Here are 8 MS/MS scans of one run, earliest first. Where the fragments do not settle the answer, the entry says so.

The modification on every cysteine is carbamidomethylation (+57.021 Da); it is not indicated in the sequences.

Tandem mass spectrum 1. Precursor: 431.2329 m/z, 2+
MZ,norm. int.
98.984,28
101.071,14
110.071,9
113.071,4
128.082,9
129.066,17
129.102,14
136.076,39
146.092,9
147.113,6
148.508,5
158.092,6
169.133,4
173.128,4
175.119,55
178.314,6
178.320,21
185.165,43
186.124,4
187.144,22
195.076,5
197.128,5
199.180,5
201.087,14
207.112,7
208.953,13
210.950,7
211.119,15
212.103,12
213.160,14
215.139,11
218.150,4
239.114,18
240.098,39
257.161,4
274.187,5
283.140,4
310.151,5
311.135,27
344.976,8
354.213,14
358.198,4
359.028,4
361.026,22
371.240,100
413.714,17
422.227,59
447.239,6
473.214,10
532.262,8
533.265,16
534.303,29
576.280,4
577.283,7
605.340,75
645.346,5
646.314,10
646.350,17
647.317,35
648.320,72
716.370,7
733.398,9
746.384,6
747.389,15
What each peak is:
y(1)	175.119
y(2)	274.187
y(3)	371.240
y(4)	534.303
y(5)	605.340
y(6)	733.398
y(1)-17	158.092
y(2)-17	257.161
y(3)-17	354.213
y(6)-17	716.370
b(2)-18	239.114
b(2)-17	240.098
b(3)-18	310.151
b(3)-17	311.135
b(4)-18	473.214
a(1)	101.071
p-18^2+	422.227
PV-28 internal	169.133
PV internal	197.128
immonium Y	136.076
Hits:
* QQAYPVR: 0.99
Modified residues: none
Calculated mass: 860.4505 Da

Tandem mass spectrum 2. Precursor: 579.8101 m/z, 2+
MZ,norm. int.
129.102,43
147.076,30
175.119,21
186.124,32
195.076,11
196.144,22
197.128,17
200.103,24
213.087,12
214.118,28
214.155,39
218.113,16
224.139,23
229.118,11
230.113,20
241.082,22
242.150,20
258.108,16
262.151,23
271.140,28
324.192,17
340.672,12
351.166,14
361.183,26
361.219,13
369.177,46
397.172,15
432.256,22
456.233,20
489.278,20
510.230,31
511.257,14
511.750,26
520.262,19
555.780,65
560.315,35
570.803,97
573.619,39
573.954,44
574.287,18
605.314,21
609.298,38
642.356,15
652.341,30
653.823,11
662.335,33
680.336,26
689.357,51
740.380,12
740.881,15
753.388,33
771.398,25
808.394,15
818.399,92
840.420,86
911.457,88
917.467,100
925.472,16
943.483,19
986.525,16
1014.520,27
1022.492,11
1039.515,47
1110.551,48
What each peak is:
y(1)	175.119
y(2)	262.151
y(3)	361.219
y(4)	432.256
y(5)	560.315
y(6)	689.357
y(7)	818.399
y(8)	917.467
b(2)	242.150
b(2)-18	224.139
b(3)-17	324.192
a(2)	214.155
p-18^2+	570.803
Hits:
* QLVEEQAVSR: 0.99
Modified residues: none
Calculated mass: 1157.6041 Da

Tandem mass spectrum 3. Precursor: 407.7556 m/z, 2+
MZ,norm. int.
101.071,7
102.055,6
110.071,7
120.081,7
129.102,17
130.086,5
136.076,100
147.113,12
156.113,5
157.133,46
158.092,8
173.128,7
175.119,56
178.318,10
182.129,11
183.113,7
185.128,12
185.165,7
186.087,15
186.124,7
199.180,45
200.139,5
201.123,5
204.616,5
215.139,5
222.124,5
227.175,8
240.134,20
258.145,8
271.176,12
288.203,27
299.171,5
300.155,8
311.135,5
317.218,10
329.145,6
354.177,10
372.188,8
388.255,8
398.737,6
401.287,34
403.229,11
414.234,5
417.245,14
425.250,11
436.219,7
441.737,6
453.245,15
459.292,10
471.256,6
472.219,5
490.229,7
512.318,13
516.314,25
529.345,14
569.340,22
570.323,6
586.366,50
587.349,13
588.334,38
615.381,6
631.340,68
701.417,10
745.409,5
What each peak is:
y(1)	147.113
y(3)	317.218
y(4)	388.255
y(5)	459.292
y(6)	588.334
y(7)	701.417
b(2)	227.175
y(1)-18	129.102
y(1)-17	130.086
y(6)-18	570.323
a(2)	199.180
immonium E	102.055
Hits:
* LIEAAGLK: 0.45
* IIEAAGLK: 0.45
The I/L forms fit the peaks equally well.
Probably co-isolated: EKNVYGQILR, charge 3, m/z 407.23; its peaks: y(1) 175.119, b(2) 258.145, y(2) 288.203, b(3) 372.188, y(3) 401.287, b(4) 471.256, y(4) 529.345, y(5) 586.366

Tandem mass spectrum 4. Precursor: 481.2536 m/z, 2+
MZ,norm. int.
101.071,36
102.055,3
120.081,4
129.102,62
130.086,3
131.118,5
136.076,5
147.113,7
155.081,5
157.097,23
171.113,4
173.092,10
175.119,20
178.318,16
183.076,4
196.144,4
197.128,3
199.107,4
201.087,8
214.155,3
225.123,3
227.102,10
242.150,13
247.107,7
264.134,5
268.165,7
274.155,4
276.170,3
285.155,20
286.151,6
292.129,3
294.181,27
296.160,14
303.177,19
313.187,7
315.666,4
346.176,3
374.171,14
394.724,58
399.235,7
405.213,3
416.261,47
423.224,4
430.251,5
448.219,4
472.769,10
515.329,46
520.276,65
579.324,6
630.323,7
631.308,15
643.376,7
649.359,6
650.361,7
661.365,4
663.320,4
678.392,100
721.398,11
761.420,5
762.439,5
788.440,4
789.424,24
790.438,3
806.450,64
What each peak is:
y(1)	147.113
y(2)	294.181
y(3)	423.224
y(4)	520.276
y(6)	761.420
b(2)	201.087
y(1)-18	129.102
y(1)-17	130.086
y(2)-18	276.170
y(3)-18	405.213
y(5)-18	630.323
y(5)-17	631.308
y(5)-18^2+	315.666
b(2)-18	183.076
b(3)-18	296.160
a(1)	102.055
a(2)	173.092
immonium Q	101.071
immonium F	120.081
Hits:
* EALQPEFK: 0.90
Modified residues: none
Calculated mass: 960.4916 Da
Probably co-isolated: QLAAYIQR, charge 2, m/z 481.77; its peaks: y(1) 175.119, b(2) 242.150, y(2) 303.177, b(3) 313.187, y(3) 416.261, y(4) 579.324, y(5) 650.361, y(6) 721.398

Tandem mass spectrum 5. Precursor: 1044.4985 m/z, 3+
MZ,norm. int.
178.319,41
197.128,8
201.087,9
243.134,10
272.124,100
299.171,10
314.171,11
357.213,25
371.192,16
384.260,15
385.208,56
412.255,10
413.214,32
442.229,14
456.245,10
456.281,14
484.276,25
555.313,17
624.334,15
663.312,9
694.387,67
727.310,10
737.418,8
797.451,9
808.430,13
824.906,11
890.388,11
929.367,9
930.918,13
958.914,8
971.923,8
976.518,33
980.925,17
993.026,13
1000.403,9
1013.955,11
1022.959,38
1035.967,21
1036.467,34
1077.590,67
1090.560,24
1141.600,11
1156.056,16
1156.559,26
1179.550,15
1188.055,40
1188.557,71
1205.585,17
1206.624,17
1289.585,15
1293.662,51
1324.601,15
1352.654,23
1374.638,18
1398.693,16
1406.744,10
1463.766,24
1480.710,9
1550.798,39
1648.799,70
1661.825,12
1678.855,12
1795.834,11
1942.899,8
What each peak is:
y(3)	413.214
y(5)^2+	299.171
y(6)	694.387
y(7)	808.430
y(9)	976.518
y(10)	1090.560
y(11)	1205.585
y(12)	1352.654
y(13)	1480.710
y(15)	1648.799
y(15)^2+	824.906
y(16)	1795.834
y(17)	1942.899
y(21)^2+	1188.055
y(24)^2+	1324.601
b(3)	272.124
b(4)	385.208
b(5)	484.276
b(6)	555.313
y(11)-17	1188.557
y(21)-64^2+	1156.056
y(21)-17^2+	1179.550
b(7)-18	624.334
a(4)	357.213
a(5)	456.281
AE internal	201.087
EI internal	243.134
AEI internal	314.171
PATYFM[Oxidation] internal	727.310
y(21)-64^2+ 13C	1156.559
Hits:
* AAEIVASDPATYFM[Oxidation]PAQFDNPANPAIHEK: 0.98
Modified residues: oxidation on M14
Calculated mass: 3130.4706 Da

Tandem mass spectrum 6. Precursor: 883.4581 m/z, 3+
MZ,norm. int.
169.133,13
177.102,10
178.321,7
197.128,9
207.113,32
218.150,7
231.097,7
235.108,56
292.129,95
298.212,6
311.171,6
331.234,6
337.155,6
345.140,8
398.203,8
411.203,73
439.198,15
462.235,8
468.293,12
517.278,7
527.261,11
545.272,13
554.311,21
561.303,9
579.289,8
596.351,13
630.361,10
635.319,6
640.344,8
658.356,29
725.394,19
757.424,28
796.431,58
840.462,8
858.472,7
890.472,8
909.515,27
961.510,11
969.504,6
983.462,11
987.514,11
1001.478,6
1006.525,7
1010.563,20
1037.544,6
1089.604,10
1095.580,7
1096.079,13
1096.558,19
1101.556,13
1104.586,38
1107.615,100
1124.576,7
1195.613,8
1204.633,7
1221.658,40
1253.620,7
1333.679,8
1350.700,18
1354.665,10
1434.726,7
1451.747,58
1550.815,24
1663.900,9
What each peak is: no ion series assigned
Hits: unassigned

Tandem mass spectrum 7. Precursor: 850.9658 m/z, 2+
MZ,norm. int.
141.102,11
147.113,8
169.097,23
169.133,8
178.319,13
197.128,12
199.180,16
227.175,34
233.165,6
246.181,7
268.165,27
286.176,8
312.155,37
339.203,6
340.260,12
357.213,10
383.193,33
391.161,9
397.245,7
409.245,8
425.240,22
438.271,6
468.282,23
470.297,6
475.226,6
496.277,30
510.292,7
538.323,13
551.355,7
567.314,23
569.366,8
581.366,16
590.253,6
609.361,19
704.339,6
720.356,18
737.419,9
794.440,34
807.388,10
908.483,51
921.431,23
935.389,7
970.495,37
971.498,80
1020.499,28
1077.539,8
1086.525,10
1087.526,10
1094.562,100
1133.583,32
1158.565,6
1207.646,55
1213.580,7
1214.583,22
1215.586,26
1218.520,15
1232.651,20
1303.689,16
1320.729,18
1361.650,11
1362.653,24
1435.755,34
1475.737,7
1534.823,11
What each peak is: no ion series assigned
Hits: no reliable match
Some peaks fit a peptide that may have been co-isolated: APVDLLWNGGIGTYVK, charge 2, m/z 851.96; its peaks: y(1) 147.113, b(2) 169.097, y(2) 246.181, b(3) 268.165, b(4) 383.193, y(3) 409.245, b(5) 496.277, y(4) 510.292, y(5) 567.314, b(6) 609.361, y(7) 737.419, y(8) 794.440, y(9) 908.483, y(10) 1094.562, y(11) 1207.646, y(12) 1320.729, y(13) 1435.755, y(14) 1534.823

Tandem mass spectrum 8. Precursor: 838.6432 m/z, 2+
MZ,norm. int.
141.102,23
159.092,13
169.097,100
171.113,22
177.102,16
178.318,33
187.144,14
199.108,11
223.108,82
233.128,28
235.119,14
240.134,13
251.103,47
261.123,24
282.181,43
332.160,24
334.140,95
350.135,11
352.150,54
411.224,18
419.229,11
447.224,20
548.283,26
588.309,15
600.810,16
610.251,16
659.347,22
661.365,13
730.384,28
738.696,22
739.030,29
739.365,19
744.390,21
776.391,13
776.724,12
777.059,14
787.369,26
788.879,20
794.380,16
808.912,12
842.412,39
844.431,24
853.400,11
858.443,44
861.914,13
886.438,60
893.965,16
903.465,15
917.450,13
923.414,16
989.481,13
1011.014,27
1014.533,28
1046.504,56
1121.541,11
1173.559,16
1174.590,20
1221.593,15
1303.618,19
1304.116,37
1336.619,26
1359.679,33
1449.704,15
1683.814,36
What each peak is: no ion series assigned
Hits: none found

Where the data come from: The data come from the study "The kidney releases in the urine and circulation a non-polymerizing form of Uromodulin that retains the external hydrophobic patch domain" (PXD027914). Experimental condition: organism: Homo sapiens; method: Orbitrap Fusion Lumos, trypsin digest, EThcD. The peptides come from proteins digested with trypsin. These are HCD spectra.